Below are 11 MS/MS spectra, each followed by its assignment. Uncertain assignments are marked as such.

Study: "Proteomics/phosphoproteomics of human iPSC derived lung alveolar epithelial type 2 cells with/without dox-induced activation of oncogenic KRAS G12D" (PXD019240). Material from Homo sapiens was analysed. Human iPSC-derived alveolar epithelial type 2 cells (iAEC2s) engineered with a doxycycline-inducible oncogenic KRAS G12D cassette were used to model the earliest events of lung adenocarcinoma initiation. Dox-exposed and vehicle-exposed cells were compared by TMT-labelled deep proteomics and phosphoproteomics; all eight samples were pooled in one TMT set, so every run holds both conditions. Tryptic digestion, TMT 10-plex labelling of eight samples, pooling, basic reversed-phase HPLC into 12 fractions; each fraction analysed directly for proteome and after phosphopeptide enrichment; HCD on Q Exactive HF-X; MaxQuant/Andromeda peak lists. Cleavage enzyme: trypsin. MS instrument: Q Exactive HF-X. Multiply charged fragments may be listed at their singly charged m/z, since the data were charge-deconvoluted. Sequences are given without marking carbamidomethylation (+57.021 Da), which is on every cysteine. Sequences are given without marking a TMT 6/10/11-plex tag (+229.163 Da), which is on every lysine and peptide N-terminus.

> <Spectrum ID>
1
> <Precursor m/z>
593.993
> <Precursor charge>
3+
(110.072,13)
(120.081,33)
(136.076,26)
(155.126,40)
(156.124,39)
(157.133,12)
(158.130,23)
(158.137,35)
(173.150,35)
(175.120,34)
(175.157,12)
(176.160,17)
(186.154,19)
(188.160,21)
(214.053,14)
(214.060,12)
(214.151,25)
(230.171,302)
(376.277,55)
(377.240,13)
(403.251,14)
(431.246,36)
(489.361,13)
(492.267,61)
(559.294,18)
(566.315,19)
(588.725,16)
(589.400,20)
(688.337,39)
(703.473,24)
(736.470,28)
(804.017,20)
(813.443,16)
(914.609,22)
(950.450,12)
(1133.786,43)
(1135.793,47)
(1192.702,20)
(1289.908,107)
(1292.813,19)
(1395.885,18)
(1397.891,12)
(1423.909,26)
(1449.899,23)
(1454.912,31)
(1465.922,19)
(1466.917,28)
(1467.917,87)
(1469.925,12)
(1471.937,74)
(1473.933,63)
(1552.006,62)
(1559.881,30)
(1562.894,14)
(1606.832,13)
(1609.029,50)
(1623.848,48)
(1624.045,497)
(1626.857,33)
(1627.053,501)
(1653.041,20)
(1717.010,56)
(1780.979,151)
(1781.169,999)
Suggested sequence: AEEEFNIEKGR, 90%
Calculated mass: 1778.9569 Da
Share of listed intensity explained: 10%
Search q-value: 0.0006
Fragment assignments:
- 120.081: immonium F
- 175.120: y1+
- 230.171: cleaved tag
- 559.294: b3+
- 589.400: y3+
- 688.337: b4+

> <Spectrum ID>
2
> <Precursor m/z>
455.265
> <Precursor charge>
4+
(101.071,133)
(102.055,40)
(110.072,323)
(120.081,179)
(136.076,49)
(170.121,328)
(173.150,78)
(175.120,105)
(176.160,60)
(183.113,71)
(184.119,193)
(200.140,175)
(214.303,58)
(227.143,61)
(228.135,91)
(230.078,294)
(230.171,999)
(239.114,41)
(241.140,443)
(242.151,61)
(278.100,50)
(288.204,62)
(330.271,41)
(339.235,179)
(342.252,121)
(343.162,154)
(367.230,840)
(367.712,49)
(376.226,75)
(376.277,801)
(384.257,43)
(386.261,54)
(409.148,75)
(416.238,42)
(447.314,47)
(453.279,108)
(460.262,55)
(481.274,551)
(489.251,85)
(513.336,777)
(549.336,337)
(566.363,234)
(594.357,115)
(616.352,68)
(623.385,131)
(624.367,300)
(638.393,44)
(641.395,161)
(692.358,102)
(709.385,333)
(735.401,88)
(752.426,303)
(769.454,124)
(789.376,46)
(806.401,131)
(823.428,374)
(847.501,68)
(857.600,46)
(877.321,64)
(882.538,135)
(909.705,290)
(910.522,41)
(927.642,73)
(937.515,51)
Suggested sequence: HNLDNLLQQHK, 99%
Calculated mass: 1817.0314 Da
Share of listed intensity explained: 74%
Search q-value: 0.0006
Fragment assignments:
- 101.071: immonium Q
- 110.072: immonium H
- 184.119: b1++
- 200.140: int. NL-CO
- 228.135: int. NL
- 230.078: int. DN
- 230.171: cleaved tag
- 241.140: b2++
- 242.151: int. LQ
- 339.235: a1+
- 343.162: int. NLD
- 367.230: b1+
- 376.277: y1+
- 453.279: a2+
- 481.274: b2+
- 513.336: y2+
- 566.363: a3+
- 594.357: b3+
- 623.385: y3-H2O+
- 624.367: y3-NH3+
- 641.395: y3+
- 692.358: b4-NH3+
- 709.385: b4+
- 752.426: y4-NH3+
- 769.454: y4+
- 806.401: b5-NH3+
- 823.428: b5+
- 882.538: y5+

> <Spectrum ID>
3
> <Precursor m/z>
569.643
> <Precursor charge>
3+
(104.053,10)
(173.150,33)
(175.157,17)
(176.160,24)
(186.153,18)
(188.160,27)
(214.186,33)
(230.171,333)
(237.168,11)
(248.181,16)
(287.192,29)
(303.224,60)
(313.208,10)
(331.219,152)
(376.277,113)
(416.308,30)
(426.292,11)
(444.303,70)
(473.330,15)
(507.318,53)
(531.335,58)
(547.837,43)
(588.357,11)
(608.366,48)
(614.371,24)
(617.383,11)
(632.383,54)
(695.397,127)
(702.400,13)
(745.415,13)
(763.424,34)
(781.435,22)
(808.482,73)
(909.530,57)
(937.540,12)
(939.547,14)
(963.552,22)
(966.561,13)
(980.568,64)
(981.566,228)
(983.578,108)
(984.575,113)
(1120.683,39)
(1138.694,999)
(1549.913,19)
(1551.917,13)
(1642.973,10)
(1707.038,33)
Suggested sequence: QGISSMQESGPK, 90%
Calculated mass: 1705.9075 Da
Share of listed intensity explained: 15%
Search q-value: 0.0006
Fragment assignments:
- 104.053: immonium M
- 230.171: cleaved tag
- 237.168: y2++
- 376.277: y1+
- 473.330: y2+
- 617.383: y4+
- 702.400: b5+

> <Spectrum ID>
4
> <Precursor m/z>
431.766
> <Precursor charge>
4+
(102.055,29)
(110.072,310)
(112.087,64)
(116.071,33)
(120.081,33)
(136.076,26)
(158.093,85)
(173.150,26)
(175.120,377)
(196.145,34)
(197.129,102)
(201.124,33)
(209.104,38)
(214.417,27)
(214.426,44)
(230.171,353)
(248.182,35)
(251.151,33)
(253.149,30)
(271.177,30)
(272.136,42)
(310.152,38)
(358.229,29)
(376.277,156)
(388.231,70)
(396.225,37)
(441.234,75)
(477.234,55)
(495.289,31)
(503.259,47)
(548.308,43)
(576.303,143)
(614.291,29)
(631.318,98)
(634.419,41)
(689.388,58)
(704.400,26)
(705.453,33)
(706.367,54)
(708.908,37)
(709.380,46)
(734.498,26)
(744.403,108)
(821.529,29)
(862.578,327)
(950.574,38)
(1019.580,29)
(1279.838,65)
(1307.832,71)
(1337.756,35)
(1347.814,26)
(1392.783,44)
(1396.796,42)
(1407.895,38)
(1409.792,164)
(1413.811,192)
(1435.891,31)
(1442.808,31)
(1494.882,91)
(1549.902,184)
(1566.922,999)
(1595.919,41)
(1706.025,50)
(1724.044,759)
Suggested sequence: FKSEKQNR, 90%
Calculated mass: 1723.0349 Da
Share of listed intensity explained: 33%
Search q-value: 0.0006
Fragment assignments:
- 102.055: immonium E
- 112.087: immonium R-NH3
- 120.081: immonium F
- 158.093: y1-NH3+
- 175.120: y1+
- 230.171: cleaved tag
- 272.136: y2-NH3+
- 734.498: b2+
- 821.529: b3+
- 950.574: b4+
- 1279.838: a5+
- 1307.832: b5+
- 1347.814: y7+
- 1407.895: a6+
- 1435.891: b6+
- 1724.044: precursor+

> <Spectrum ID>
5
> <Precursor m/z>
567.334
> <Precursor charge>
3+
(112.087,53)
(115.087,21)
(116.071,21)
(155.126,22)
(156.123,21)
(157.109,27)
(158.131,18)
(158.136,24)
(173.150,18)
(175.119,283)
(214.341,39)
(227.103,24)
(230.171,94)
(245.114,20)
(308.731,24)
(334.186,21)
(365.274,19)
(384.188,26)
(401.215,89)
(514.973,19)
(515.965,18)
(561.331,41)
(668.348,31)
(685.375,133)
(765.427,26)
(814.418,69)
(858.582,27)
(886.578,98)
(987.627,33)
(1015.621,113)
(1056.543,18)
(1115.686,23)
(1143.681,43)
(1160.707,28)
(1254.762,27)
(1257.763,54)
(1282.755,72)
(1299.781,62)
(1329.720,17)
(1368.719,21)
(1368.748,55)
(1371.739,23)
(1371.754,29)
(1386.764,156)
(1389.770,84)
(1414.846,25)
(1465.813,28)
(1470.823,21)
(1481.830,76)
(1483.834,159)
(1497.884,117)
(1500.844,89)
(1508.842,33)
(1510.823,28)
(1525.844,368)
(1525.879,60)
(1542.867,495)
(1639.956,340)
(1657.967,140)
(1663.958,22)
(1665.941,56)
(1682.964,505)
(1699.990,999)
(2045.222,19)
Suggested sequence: GKLEEQRPER, 99%
Calculated mass: 1698.9783 Da
Share of listed intensity explained: 44%
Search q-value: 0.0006
Fragment assignments:
- 112.087: immonium R-NH3
- 157.109: y1-H2O+
- 175.119: y1+
- 230.171: cleaved tag
- 334.186: y5-H2O++
- 384.188: y3-NH3+
- 401.215: y3+
- 561.331: precursor-H2O+++
- 668.348: y5-NH3+
- 685.375: y5+
- 814.418: y6+
- 858.582: a4+
- 886.578: b4+
- 987.627: a5+
- 1015.621: b5+
- 1056.543: y8+
- 1115.686: a6+
- 1143.681: b6+
- 1282.755: b7-NH3+
- 1299.781: b7+
- 1497.884: a9+
- 1508.842: b9-NH3+
- 1525.879: b9+
- 1699.990: precursor+

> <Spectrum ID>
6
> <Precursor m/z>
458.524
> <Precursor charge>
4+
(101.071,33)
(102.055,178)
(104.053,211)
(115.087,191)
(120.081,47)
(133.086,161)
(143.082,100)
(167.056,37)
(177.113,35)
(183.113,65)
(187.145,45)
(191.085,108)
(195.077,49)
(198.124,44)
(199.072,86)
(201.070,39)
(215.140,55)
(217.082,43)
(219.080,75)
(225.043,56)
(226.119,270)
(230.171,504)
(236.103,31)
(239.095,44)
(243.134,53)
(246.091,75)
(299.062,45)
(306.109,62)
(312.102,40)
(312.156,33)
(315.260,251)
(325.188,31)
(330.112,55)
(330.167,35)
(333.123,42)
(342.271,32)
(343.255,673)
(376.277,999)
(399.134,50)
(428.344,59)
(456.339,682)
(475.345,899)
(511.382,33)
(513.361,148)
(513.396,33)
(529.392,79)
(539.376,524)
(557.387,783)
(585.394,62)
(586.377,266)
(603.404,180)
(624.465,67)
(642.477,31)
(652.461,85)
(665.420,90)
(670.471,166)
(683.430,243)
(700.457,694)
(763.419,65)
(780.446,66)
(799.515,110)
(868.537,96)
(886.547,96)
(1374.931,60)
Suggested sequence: ILTLESMNPQVK, 99%
Calculated mass: 1830.0691 Da
Share of listed intensity explained: 84%
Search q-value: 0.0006
Fragment assignments:
- 101.071: immonium Q
- 102.055: immonium E
- 104.053: immonium M
- 187.145: int. LT-CO
- 191.085: int. SM-CO
- 198.124: int. PQ-CO
- 199.072: int. ES-H2O
- 201.070: int. SM-H2O
- 215.140: int. LT
- 217.082: int. ES
- 219.080: int. SM
- 226.119: int. PQ
- 230.171: cleaved tag
- 243.134: int. LE
- 246.091: int. MN
- 312.156: int. LES-H2O
- 315.260: a1+
- 325.188: int. PQV
- 330.167: int. LES
- 333.123: int. SMN
- 343.255: b1+
- 376.277: y1+
- 428.344: a2+
- 456.339: b2+
- 475.345: y2+
- 529.392: a3+
- 539.376: b3-H2O+
- 557.387: b3+
- 585.394: y3-H2O+
- 586.377: y3-NH3+
- 603.404: y3+
- 642.477: a4+
- 652.461: b4-H2O+
- 670.471: b4+
- 683.430: y4-NH3+
- 700.457: y4+
- 799.515: b5+
- 868.537: b6-H2O+
- 886.547: b6+

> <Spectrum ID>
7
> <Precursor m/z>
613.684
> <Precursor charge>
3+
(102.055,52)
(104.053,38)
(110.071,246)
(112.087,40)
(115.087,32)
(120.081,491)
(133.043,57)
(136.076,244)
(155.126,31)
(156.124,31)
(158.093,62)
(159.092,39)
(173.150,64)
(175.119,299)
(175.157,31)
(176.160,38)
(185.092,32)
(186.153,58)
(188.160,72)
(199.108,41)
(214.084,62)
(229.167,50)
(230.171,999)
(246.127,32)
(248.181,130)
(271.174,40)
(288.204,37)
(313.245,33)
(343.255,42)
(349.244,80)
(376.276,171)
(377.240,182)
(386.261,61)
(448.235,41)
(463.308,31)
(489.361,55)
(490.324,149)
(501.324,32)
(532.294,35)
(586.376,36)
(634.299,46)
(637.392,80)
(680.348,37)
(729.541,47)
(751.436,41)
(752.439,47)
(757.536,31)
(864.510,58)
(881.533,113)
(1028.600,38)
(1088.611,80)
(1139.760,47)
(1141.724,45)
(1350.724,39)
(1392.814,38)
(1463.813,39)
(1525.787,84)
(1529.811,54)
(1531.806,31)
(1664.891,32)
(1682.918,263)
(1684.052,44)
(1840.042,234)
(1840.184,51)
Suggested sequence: FLFNPKGECIR, 99%
Calculated mass: 1838.0279 Da
Share of listed intensity explained: 47%
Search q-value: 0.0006
Fragment assignments:
- 102.055: immonium E
- 112.087: immonium R-NH3
- 120.081: immonium F
- 133.043: immonium C(cam)
- 158.093: y1-NH3+
- 175.119: y1+
- 230.171: cleaved tag
- 271.174: y2-NH3+
- 288.204: y2+
- 349.244: a1+
- 377.240: b1+
- 448.235: y3+
- 490.324: b2+
- 634.299: y5+
- 637.392: b3+
- 751.436: b4+
- 1088.611: y7+

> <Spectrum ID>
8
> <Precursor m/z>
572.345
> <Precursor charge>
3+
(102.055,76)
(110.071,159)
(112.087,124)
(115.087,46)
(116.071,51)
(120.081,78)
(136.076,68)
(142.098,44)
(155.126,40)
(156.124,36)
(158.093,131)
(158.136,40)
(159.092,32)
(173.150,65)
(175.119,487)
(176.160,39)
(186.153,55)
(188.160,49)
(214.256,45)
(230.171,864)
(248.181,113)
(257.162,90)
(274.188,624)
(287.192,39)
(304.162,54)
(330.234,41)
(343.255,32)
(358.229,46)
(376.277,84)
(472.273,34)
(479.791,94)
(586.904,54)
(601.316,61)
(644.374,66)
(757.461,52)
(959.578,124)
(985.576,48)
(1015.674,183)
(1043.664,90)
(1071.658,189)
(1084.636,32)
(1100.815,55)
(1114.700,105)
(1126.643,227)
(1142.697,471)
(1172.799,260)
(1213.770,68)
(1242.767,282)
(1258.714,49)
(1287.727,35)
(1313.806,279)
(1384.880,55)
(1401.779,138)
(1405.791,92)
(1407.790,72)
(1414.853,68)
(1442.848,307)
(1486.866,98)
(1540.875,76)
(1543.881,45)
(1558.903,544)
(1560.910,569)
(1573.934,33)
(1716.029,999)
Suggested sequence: GANEKLAVAEVR, 99%
Calculated mass: 1714.0143 Da
Share of listed intensity explained: 38%
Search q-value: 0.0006
Fragment assignments:
- 102.055: immonium E
- 112.087: immonium R-NH3
- 158.093: y1-NH3+
- 175.119: y1+
- 230.171: cleaved tag
- 257.162: y2-NH3+
- 274.188: y2+
- 287.192: b1+
- 330.234: a2+
- 358.229: b2+
- 472.273: b3+
- 479.791: b5++
- 601.316: b4+
- 644.374: y6+
- 757.461: y7+
- 1043.664: a6+
- 1071.658: b6+
- 1114.700: a7+
- 1142.697: b7+

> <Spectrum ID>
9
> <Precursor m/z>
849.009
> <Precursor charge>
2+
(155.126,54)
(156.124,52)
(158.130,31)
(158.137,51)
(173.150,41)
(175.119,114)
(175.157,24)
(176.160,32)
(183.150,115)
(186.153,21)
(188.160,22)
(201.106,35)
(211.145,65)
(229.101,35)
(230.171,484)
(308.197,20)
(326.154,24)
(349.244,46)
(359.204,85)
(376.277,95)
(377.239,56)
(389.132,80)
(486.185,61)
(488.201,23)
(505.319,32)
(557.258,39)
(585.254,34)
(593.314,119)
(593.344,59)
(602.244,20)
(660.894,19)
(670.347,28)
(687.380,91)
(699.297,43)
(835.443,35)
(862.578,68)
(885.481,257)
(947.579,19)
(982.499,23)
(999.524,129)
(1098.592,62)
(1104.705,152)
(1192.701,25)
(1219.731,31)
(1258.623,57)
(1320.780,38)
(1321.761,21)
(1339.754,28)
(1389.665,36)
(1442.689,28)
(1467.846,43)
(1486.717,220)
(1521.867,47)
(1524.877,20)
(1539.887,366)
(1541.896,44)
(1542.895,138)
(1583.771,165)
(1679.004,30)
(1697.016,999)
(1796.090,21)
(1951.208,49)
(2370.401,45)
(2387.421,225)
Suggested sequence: FTDLEKEK, 90%
Calculated mass: 1696.0016 Da
Share of listed intensity explained: 39%
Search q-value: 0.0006
Fragment assignments:
- 230.171: cleaved tag
- 349.244: a1+
- 376.277: y1+
- 377.239: b1+
- 505.319: y2+
- 593.314: b3+
- 660.894: y7++
- 835.443: b5+
- 862.578: y3+
- 1104.705: y5+
- 1192.701: b6+
- 1219.731: y6+
- 1320.780: y7+
- 1697.016: precursor+

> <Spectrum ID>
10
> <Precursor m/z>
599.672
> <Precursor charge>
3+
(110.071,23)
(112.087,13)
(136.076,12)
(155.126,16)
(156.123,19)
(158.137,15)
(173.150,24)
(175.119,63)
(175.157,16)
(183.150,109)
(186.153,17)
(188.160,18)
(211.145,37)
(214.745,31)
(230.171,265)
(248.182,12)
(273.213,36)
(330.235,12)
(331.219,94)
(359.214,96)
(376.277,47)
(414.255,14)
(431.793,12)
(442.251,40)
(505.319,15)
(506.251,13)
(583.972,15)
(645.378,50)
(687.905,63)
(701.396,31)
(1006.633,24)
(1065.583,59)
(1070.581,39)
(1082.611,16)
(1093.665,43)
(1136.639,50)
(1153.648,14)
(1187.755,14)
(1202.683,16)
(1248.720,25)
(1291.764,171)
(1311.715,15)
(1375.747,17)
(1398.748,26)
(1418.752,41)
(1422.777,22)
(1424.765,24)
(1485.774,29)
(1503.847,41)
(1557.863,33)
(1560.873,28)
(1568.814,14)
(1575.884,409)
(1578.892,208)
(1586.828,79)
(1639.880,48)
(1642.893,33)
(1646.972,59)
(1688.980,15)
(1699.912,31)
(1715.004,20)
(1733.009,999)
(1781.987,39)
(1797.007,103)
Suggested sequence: EM(ox)PTSGSKEK, 90%
Calculated mass: 1795.9958 Da
Share of listed intensity explained: 23%
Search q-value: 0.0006
Fragment assignments:
- 230.171: cleaved tag
- 331.219: a1+
- 359.214: b1+
- 376.277: y1+
- 431.793: y3++
- 442.251: b2-CH4SO+
- 505.319: y2+
- 506.251: b2+
- 1006.633: y5+
- 1093.665: y6+
- 1291.764: y8+
- 1797.007: precursor+

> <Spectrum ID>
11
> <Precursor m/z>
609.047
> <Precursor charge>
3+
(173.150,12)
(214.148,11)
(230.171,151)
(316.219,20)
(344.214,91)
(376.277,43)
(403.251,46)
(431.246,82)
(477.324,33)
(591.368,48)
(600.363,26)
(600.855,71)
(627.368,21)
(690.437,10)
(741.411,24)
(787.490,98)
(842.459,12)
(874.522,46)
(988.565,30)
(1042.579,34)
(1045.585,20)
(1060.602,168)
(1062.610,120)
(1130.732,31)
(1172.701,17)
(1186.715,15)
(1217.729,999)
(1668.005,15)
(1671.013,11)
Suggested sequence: ITNHPSNKVK, 60%
Fragment assignments:
- 230.171: cleaved tag
- 376.277: y1+
- 431.246: b6-H2O++
- 1130.732: y6+